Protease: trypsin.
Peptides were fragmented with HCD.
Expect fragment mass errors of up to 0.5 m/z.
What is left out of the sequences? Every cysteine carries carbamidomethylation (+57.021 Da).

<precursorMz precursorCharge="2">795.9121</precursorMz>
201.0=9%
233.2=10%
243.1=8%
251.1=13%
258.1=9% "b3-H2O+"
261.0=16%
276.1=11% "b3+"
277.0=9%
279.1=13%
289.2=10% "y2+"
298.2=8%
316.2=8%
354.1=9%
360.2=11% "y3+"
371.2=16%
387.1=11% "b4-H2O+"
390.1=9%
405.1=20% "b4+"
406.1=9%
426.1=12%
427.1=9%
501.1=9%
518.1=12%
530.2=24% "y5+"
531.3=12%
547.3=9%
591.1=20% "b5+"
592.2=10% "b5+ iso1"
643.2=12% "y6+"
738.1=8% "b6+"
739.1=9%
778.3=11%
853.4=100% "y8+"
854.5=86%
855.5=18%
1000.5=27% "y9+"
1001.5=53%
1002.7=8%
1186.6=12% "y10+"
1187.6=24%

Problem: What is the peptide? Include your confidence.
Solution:
1) SGMEWFPLLGLANR (near certain, 99%)

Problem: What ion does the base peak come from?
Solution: Peak m/z 853.4 -> y8+: the last 8 residues (PLLGLANR), charge 1+.

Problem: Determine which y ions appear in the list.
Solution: y2, y3, y5, y6, y8, y9 and y10.